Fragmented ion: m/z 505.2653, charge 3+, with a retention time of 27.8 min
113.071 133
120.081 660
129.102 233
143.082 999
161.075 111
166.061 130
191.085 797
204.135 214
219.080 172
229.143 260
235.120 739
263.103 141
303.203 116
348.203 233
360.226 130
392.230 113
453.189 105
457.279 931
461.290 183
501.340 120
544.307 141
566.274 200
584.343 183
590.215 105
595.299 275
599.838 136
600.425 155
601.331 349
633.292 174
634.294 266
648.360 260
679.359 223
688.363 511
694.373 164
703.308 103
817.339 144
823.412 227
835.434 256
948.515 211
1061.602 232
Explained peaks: 457.279: y5+, 191.085: a2+, 235.120: int. PH, 120.081: imm. F, 688.363: y8+, 601.331: y7+, 229.143: y5++, 648.360: y13++, 835.434: y9+, 348.203: int. PHL, 129.102: y1-H2O+, 1061.602: y11+, 679.359: b6+, 204.135: y2+, 948.515: y10+, 566.274: b5+, 461.290: int. PHLL, 219.080: b2+, 544.307: y6+, 599.838: y12++, 360.226: y4+, 303.203: y3+, 453.189: b4+
Sequence: SMPHLLFSGSPGVGK (confidence 99%)
Modified residues: none | Elemental formula: C68H108N18O19S | Share of listed intensity explained: 67% | Protein: Replication factor C small subunit (rfcS, Q6M044) | Taxon: Methanococcus maripaludis | Order taken from the database: S1-M2, G14-K15

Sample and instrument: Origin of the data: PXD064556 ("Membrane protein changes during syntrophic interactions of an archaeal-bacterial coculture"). Species in the dataset: Nitratidesulfovibrio vulgaris str. Hildenborough and Methanococcus maripaludis S2. The sample: treatment: monoculture; material: whole cells; medium: CCMA medium, anaerobic, 37 °C; time: stationary phase. For digestion, trypsin was used. The spectra come from Orbitrap Exploris 480, and fragmentation was by HCD.